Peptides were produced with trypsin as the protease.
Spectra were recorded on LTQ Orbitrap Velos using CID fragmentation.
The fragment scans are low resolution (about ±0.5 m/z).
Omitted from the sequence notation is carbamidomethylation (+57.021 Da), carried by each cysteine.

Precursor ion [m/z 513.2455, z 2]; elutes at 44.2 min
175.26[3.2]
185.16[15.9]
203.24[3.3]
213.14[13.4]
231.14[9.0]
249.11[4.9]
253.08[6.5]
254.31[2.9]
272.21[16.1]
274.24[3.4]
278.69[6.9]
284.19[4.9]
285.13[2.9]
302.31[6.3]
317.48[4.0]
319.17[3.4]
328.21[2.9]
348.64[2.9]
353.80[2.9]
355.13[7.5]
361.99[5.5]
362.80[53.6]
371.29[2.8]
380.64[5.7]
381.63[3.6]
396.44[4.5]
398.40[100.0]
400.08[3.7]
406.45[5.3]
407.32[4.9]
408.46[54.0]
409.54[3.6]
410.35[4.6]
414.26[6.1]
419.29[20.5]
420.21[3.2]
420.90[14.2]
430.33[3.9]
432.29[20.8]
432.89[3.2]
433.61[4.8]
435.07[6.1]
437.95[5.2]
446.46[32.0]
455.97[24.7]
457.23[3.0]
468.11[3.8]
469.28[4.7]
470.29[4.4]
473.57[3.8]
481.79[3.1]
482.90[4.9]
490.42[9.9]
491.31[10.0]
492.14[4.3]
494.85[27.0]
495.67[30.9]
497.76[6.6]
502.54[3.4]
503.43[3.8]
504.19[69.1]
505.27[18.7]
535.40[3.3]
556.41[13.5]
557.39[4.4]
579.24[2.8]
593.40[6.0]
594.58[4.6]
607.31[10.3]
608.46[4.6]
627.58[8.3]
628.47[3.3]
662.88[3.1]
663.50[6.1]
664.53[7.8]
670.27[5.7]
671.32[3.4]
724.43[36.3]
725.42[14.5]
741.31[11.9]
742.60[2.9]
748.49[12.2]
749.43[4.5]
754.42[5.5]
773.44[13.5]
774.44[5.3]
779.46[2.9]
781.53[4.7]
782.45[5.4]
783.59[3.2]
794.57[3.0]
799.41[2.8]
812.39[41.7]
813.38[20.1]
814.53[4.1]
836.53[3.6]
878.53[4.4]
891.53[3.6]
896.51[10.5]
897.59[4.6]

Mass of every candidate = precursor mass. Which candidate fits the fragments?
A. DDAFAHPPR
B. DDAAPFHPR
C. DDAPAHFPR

C: DDAPAHFPR.

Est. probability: 99%
Identified fragments: 398.40 y7^2+ | 504.19 p-18^2+ | 362.80 y6^2+ | 724.43 y6 | 455.97 y8^2+ | 419.29 y3 | 272.21 y2 | 725.42 y6 13C | 556.41 y4 | 213.14 b2-18 | 607.31 b6 | 231.14 b2 | 754.42 b7 | 284.19 b3-18 | 608.46 b6 13C | 557.39 y4 13C | 274.24 a3 | 420.21 y3 13C